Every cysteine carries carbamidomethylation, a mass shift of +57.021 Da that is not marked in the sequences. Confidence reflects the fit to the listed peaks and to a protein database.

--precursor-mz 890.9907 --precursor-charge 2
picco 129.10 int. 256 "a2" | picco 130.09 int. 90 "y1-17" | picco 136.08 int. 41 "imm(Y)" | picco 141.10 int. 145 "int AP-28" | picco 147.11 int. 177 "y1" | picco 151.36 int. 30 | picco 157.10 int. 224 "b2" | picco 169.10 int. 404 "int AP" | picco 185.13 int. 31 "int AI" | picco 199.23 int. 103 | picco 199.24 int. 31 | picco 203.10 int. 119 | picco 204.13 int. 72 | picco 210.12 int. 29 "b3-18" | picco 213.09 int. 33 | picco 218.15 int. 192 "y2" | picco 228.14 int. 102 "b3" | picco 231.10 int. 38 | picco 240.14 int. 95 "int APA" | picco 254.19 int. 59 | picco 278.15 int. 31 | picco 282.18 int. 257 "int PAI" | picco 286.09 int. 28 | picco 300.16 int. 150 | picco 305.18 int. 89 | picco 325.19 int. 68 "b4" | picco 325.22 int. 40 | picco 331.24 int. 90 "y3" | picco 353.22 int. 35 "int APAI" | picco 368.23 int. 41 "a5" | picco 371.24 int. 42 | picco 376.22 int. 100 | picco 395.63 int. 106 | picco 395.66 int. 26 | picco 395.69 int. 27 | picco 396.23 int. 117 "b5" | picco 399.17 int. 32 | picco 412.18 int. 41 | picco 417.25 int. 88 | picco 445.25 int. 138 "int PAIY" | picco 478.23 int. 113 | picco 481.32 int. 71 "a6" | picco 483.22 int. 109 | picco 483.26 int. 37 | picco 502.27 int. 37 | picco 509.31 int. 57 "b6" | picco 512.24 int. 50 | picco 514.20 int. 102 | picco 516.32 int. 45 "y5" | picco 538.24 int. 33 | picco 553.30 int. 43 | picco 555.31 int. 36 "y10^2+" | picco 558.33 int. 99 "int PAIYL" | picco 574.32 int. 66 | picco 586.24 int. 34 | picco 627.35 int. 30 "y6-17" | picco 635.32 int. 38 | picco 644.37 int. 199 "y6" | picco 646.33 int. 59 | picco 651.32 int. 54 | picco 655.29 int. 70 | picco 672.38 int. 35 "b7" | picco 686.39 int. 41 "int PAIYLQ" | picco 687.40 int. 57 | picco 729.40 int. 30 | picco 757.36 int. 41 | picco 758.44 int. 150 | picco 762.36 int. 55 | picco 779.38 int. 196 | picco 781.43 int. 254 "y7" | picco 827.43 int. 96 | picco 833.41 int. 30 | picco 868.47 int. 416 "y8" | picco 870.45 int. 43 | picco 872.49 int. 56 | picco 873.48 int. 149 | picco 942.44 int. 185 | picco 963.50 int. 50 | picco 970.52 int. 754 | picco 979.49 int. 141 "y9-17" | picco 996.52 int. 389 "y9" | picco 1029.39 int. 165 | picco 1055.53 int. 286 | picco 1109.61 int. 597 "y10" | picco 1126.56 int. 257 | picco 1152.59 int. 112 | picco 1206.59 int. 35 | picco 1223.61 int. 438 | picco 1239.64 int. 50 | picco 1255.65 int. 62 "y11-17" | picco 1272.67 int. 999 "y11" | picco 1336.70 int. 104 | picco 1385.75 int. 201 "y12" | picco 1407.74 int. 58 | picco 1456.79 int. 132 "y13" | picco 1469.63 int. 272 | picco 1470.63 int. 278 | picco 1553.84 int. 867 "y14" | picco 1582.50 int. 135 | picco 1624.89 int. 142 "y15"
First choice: GVAPAIYLQSHQNAIAK, secure
PTMs: none
Formula: C80H129N23O23
Monoisotopic mass: 1779.9632 Da
Precursor error: +2.1 ppm
Cleavages seen: 14 of 16
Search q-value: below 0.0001
Stretches of unproven order: G1-V2, N13-A14

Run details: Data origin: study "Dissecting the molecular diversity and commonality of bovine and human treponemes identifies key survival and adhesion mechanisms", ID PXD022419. Conditions of this sample: organism: Treponema phagedenis; material: cell pellet. The proteins had been digested by trypsin. The mass spectrometer used for acquisition was Q Exactive.